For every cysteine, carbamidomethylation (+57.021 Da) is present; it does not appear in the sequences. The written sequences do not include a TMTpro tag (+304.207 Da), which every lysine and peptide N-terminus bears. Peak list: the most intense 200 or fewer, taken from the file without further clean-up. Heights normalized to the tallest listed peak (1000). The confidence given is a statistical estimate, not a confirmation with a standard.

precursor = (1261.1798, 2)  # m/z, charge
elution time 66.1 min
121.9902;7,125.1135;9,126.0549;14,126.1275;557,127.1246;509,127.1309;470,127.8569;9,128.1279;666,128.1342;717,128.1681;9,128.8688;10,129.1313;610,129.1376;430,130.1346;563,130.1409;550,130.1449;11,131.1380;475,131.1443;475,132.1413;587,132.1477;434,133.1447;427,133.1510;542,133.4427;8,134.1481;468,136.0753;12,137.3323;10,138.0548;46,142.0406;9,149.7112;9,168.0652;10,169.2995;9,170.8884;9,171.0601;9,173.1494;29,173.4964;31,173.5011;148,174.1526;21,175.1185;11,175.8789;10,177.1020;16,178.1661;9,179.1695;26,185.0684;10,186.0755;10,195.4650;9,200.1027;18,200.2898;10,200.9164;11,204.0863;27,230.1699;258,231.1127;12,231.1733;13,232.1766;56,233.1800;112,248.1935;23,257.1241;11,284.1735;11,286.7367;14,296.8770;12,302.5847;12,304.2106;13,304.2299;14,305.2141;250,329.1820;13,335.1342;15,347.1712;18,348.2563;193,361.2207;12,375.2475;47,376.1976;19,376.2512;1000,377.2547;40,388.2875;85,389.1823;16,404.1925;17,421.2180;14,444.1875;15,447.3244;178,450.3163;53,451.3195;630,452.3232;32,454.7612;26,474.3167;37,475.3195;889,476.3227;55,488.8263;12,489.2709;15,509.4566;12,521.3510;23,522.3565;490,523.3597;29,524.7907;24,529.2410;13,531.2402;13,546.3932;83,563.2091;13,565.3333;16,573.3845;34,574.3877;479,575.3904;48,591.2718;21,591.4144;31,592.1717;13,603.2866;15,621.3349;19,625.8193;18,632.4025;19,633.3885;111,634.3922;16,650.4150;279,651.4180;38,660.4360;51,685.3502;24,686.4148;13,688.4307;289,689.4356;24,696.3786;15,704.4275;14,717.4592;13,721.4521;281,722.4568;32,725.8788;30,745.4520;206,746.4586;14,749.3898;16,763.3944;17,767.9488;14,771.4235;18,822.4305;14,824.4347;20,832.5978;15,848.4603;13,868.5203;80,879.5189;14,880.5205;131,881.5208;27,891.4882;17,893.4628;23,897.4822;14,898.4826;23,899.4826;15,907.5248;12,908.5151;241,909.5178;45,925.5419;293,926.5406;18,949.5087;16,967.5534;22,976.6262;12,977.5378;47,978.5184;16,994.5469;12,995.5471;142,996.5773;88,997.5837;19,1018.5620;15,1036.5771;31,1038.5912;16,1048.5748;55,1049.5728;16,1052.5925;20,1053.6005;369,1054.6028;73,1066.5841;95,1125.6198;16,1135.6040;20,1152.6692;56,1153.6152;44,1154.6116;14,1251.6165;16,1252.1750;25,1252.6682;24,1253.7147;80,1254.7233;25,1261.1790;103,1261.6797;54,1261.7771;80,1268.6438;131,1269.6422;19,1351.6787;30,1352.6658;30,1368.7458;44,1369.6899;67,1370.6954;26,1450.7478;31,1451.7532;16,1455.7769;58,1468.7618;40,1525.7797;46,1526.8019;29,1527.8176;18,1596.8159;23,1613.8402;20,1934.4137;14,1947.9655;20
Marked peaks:
reporter ion: 126.13
reporter ion: 127.12
reporter ion: 127.13
reporter ion: 128.13
reporter ion: 128.13
reporter ion: 129.13
reporter ion: 129.14
reporter ion: 130.13
reporter ion: 130.14
reporter ion: 130.14
reporter ion: 131.14
reporter ion: 131.14
reporter ion: 132.14
reporter ion: 132.15
reporter ion: 133.14
reporter ion: 133.15
reporter ion: 134.15
imm(Y): 136.08
internal AQ: 200.10
whole tag: 305.21
internal TVGA: 329.18
internal NGY: 335.13
internal FAQ: 347.17
a1: 348.26
b1: 376.25
b1 isotope: 377.25
internal GFAQ: 404.19
a2: 447.32
y1: 451.32
y1 isotope: 452.32
b2: 475.32
b2 isotope: 476.32
y2: 522.36
y2 isotope: 523.36
a3: 546.39
b3: 574.39
b3 isotope: 575.39
y3-H2O: 632.40
y3-NH3: 633.39
y3-NH3 isotope: 634.39
y3: 650.42
y3 isotope: 651.42
a4: 660.44
b4: 688.43
b4 isotope: 689.44
y4-NH3: 704.43
a5: 717.46
y4: 721.45
y4 isotope: 722.46
b5: 745.45
b5 isotope: 746.46
y5: 868.52
a6: 880.52
a6 isotope: 881.52
b6-NH3: 891.49
b6: 908.52
b6 isotope: 909.52
y6: 925.54
y6 isotope: 926.54
a7: 967.55
b7-H2O: 977.54
b7-NH3: 978.52
b7: 995.55
y7: 996.58
y7 isotope: 997.58
y8-NH3: 1036.58
a8: 1038.59
b8-H2O: 1048.57
b8-H2O isotope: 1049.57
y8: 1053.60
y8 isotope: 1054.60
b8: 1066.58
a9: 1125.62
b9-H2O: 1135.60
y9: 1152.67
b9: 1153.62
b9 isotope: 1154.61
b10-NH3: 1251.62
parent-H2O 2+: 1252.18
parent-H2O 2+ isotope: 1252.67
y10: 1253.71
y10 isotope: 1254.72
parent 2+: 1261.18
parent 2+ isotope: 1261.68
b10: 1268.64
b10 isotope: 1269.64
b11-H2O: 1351.68
b11-NH3: 1352.67
y11: 1368.75
b11: 1369.69
b11 isotope: 1370.70
b12-H2O: 1450.75
b12-H2O isotope: 1451.75
y12: 1455.78
b12: 1468.76
b13: 1525.78
y13: 1526.80
y13 isotope: 1527.82
b14: 1596.82
y14: 1613.84
y17: 1947.97
Best match: AVVNGYSASDTVGAGFAQAK (prob. 99%)
Calculated mass: 2520.3469 Da; Bond coverage: 19 of 19; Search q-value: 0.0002; From protein: Heat shock 70 kDa protein 12A (Hspa12a, A0A8I6A691); Protein positions: 277-296; Measured neutral mass: 2520.345 Da; Order not fixed by the main ion series: none

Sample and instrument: Taxon: Rattus norvegicus. Experimental condition: material: whole brain. The protease here was trypsin. Setup: Orbitrap Fusion, HCD.